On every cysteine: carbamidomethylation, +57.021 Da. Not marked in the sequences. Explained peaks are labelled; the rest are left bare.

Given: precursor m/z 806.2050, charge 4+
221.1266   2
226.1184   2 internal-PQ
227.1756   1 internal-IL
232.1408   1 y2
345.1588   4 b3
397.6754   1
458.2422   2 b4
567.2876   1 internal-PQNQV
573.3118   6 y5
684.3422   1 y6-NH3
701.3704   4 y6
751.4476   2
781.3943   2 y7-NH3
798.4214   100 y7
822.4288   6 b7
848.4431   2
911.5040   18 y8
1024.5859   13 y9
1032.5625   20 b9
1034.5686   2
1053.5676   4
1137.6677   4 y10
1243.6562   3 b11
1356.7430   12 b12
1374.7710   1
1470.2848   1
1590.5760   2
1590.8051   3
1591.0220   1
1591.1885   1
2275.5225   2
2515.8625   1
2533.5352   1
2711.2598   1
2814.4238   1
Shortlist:
1. AICILNHPIPNIKNALSSQIIIPQNQVGR | 0.90
Error: +1.3 ppm
Share of listed intensity explained: 87%
Cleavages seen: 13 of 28
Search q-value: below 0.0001
From protein: Rab GDP dissociation inhibitor (G4VC25)
Protein's organism: Schistosoma mansoni

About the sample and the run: The biological source of the sample is Schistosoma mansoni. Experimental condition: material: esophageal fragment; time: adult, 45 days after mouse infection. The protease used was trypsin.